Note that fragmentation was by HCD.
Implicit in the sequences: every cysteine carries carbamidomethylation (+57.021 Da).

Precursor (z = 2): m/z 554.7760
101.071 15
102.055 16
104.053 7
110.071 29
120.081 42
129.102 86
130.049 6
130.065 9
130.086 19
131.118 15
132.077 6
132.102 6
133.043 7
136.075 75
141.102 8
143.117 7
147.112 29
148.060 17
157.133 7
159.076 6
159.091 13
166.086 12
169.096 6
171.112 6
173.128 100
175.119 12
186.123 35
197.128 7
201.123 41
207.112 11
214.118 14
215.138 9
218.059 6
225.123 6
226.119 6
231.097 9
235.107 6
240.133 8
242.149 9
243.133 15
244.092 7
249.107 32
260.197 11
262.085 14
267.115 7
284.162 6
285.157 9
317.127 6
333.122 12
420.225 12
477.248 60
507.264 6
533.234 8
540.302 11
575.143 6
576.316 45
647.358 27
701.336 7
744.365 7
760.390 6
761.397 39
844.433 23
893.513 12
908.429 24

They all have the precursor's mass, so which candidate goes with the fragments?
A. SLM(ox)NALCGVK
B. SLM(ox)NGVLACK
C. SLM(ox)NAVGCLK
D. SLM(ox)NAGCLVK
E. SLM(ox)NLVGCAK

Pick C, SLM(ox)NAVGCLK. Compare the matched b and y ions: 7 for A, 5 for B, 10 for C, 7 for D and 5 for E.

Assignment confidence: very high
Peak identities: 147.112 = y1 +K, 260.197 = y2 +L, 420.225 = y3 +C, 477.248 = y4 +G, 576.316 = y5 +V, 647.358 = y6 +A, 761.397 = y7 +N, 908.429 = y8 +M(ox), 201.123 = b2 +SL, 533.234 = b5 +M(ox)NA, 129.102 = y1-H2O, 130.086 = y1-NH3, 744.365 = y7-NH3, 844.433 = y8-CH4SO, 284.162 = b3-CH4SO, 173.128 = a2, 285.157 = int. NAV, 317.127 = int. VGC, 333.122 = int. M(ox)NA, 104.053 = immonium M, 133.043 = immonium C(cam)